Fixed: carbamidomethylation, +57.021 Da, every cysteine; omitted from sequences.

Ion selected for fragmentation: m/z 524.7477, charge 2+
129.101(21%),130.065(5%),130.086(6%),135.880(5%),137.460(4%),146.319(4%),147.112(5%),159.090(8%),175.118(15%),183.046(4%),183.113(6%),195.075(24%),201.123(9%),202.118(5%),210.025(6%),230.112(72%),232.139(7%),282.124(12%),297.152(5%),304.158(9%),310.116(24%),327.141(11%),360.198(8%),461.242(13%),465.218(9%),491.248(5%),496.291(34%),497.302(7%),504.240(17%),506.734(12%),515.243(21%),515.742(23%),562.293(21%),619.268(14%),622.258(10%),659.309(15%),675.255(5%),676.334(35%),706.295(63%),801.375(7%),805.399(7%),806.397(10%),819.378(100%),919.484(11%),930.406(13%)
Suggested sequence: TQLSDAEER
Confidence: confident
Mods: none
Elemental formula: C41H69N13O19
Calculated monoisotopic mass: 1047.4833 Da
Share of listed intensity explained: 50%
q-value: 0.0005
Protein match: Myosin-4 (unc-54, P02566)
Precursor neutral mass: 1047.481 Da
Order not fixed by the main ion series: T1-Q2, A6-E7
Explained peaks: 175.118: y1, 183.113: int. LS-H2O, 201.123: int. LS, 202.118: a2, 230.112: b2, 304.158: y2, 465.218: y8-H2O++, 504.240: y4, 515.742: precursor-H2O++, 619.268: y5, 706.295: y6, 801.375: y7-H2O, 819.378: y7, 930.406: y8-NH3

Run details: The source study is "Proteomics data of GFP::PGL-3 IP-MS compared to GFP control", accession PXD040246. In terms of species, the sample is from Caenorhabditis elegans. Digestion of the proteins employed trypsin. Fragment spectra were generated by HCD and measured on Orbitrap Exploris 480.